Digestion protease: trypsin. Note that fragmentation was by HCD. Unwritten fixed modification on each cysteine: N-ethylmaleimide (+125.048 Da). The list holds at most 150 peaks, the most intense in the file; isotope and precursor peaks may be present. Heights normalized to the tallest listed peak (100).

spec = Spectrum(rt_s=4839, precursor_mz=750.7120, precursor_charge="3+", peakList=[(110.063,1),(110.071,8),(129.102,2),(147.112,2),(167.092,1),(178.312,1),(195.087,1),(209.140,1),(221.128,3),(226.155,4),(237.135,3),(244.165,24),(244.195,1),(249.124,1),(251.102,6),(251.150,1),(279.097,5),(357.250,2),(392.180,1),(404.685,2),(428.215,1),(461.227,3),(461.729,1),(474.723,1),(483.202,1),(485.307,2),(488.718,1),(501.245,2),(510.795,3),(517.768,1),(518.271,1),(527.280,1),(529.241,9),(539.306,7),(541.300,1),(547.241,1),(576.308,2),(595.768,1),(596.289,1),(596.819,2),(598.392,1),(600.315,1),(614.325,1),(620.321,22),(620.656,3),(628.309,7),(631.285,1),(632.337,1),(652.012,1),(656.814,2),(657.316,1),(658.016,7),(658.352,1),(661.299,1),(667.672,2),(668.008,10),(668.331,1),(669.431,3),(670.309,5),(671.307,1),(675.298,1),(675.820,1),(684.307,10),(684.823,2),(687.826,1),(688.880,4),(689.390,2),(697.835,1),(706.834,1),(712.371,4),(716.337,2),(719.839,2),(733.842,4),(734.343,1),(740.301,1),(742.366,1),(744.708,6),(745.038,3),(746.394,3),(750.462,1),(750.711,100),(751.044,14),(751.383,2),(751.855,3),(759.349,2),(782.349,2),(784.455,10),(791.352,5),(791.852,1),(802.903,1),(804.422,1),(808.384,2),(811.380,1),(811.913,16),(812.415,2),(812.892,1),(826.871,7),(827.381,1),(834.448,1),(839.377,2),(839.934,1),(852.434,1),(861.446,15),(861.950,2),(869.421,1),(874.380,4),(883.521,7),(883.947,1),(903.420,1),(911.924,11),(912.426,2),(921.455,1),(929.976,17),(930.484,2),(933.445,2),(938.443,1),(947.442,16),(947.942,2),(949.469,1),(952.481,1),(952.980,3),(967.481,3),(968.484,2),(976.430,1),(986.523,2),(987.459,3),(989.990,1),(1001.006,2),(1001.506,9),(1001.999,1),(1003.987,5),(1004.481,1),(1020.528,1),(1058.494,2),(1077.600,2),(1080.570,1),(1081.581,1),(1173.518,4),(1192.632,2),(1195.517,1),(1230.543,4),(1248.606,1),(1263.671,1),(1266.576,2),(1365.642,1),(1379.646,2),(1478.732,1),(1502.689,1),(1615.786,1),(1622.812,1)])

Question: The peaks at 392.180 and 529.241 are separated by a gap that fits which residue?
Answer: The interval measures 137.061 and matches histidine (H), residue mass 137.059.

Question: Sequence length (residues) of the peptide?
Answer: A total of 21 residues.

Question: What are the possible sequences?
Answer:
  DYIHVMDLADGHVDALGALPK 0.99

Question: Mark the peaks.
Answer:
147.112  y(1)
244.165  y(2)
357.250  y(3)
485.307  y(5)
598.392  y(6)
669.431  y(7)
784.455  y(8)
883.521  y(9)
510.795  y(10)^2+
1077.600  y(11)
539.306  y(11)^2+
1192.632  y(12)
596.819  y(12)^2+
1263.671  y(13)
632.337  y(13)^2+
688.880  y(14)^2+
746.394  y(15)^2+
1622.812  y(16)
811.913  y(16)^2+
861.446  y(17)^2+
929.976  y(18)^2+
620.321  y(18)^3+
986.523  y(19)^2+
658.016  y(19)^3+
712.371  y(20)^3+
279.097  b(2)
392.180  b(3)
529.241  b(4)
628.309  b(5)
759.349  b(6)
874.380  b(7)
987.459  b(8)
1058.494  b(9)
1173.518  b(10)
1230.543  b(11)
684.307  b(12)^2+
733.842  b(13)^2+
791.352  b(14)^2+
826.871  b(15)^2+
911.924  b(17)^2+
947.442  b(18)^2+
1003.987  b(19)^2+
129.102  y(1)-H2O
226.155  y(2)-H2O
802.903  y(16)-H2O^2+
852.434  y(17)-H2O^2+
921.455  y(18)-NH3^2+
675.298  b(12)-H2O^2+
782.349  b(14)-H2O^2+
938.443  b(18)-H2O^2+
251.102  a(2)
501.245  a(4)
600.315  a(5)
744.708  precursor-H2O^3+
750.711  precursor^3+
167.092  internal-GH-CO
195.087  internal-GH
209.140  internal-HV-CO
237.135  internal-HV
251.150  internal-IH
483.202  internal-HVMD
110.071  immonium H
620.656  y(18)^3+ isotope
658.352  y(19)^3+ isotope
734.343  b(13)^2+ isotope
745.038  precursor-H2O^3+ isotope
751.044  precursor^3+ isotope
751.383  precursor^3+ 2nd isotope
791.852  b(14)^2+ isotope
812.415  y(16)^2+ isotope
861.950  y(17)^2+ isotope
912.426  b(17)^2+ isotope
930.484  y(18)^2+ isotope
947.942  b(18)^2+ isotope
1004.481  b(19)^2+ isotope